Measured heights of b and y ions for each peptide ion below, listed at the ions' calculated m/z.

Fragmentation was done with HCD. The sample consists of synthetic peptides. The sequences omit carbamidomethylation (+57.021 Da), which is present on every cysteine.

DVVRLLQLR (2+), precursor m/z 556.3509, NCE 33
175.119, int 37 [y1]
215.103, int 19 [b2]
288.203, int 4 [y2]
314.171, int 2 [b3]
348.724, int 1 [b6^2]
399.769, int 2 [y6^2]
412.753, int 3 [b7^2]
416.262, int 7 [y3]
449.303, int 6 [y7^2]
469.295, int 1 [b8^2]
470.272, int 8 [b4]
498.837, int 100 [y8^2]
529.346, int 12 [y4]
583.356, int 4 [b5]
642.430, int 20 [y5]
696.440, int 12 [b6]
798.531, int 1 [y6]
824.499, int 19 [b7]
937.583, int 13 [b8]

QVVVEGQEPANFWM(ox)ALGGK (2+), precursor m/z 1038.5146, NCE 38
147.113, int 25 [y1]
204.134, int 9 [y2]
228.134, int 100 [b2]
261.156, int 46 [y3]
327.203, int 71 [b3]
374.240, int 22 [y4]
426.271, int 12 [b4]
445.277, int 30 [y5]
555.314, int 2 [b5]
592.312, int 22 [y6]
778.392, int 13 [y7]
869.436, int 2 [b8]
925.460, int 10 [y8]
1039.503, int 13 [y9]
1207.593, int 18 [y11]

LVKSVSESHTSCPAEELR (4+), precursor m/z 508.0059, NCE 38
175.119, int 45 [y1]
213.160, int 13 [b2]
288.203, int 60 [y2]
357.693, int 5 [y6^2]
417.246, int 27 [y3]
428.287, int 5 [b4]
546.288, int 100 [y4]
578.304, int 13 [b11^2]
617.325, int 23 [y5]
658.319, int 5 [b12^2]
714.378, int 13 [y6]

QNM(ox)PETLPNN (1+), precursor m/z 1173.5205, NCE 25
344.156, int 22 [y3]
390.144, int 9 [b3]
457.241, int 11 [y4]
616.240, int 7 [b5]
717.287, int 7 [b6]
784.384, int 37 [y7]
830.371, int 100 [b7]
931.419, int 11 [y8]

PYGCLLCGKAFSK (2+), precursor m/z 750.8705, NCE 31
147.113, int 53 [y1]
234.145, int 28 [y2]
261.123, int 40 [b2]
478.175, int 34 [b4]
591.260, int 32 [b5]
620.812, int 69 [y11^2]
637.367, int 31 [y6]
702.344, int 63 [y12^2]
704.344, int 37 [b6]
797.397, int 56 [y7]
910.482, int 46 [y8]
1023.566, int 42 [y9]
1183.596, int 21 [y10]
1240.618, int 100 [y11]
1403.681, int 24 [y12]

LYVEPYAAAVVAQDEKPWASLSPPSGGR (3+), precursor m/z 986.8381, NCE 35
175.119, int 16 [y1]
277.155, int 100 [b2]
289.162, int 4 [y3]
376.223, int 17 [b3]
473.247, int 8 [y5]
505.266, int 5 [b4]
570.299, int 45 [y6]
657.331, int 23 [y7]
770.416, int 10 [y8]
857.448, int 21 [y9]
891.942, int 9 [y17^2]
928.485, int 19 [y10]
941.476, int 13 [y18^2]
991.010, int 6 [y19^2]
1026.529, int 13 [y20^2]
1062.048, int 10 [y21^2]
1097.566, int 7 [y22^2]
1114.564, int 11 [y11]
1179.098, int 6 [y23^2]
1211.617, int 69 [y12]
1227.624, int 25 [y24^2]
1339.712, int 12 [y13]
1468.754, int 9 [y14]
1711.840, int 8 [y16]
1782.877, int 11 [y17]

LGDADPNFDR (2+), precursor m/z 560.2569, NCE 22
171.113, int 17 [b2]
175.119, int 4 [y1]
286.140, int 29 [b3]
290.146, int 5 [y2]
324.659, int 4 [y5^2]
357.177, int 18 [b4]
382.172, int 2 [y6^2]
417.691, int 1 [y7^2]
437.214, int 3 [y3]
472.204, int 60 [b5]
475.204, int 8 [y8^2]
503.715, int 6 [y9^2]
551.257, int 18 [y4]
569.257, int 1 [b6]
648.310, int 100 [y5]
683.299, int 1 [b7]
763.337, int 28 [y6]
830.368, int 1 [b8]
834.374, int 12 [y7]
945.395, int 1 [b9]
949.401, int 14 [y8]
1006.422, int 19 [y9]

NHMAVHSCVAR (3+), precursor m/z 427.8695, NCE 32
175.119, int 50 [y1]
252.109, int 34 [b2]
345.224, int 9 [y3]
365.177, int 42 [y6^2]
383.150, int 7 [b3]
414.711, int 7 [y7^2]
450.229, int 16 [y8^2]
454.187, int 18 [b4]
505.255, int 30 [y4]
515.750, int 35 [y9^2]
553.255, int 7 [b5]
592.287, int 100 [y5]
729.346, int 25 [y6]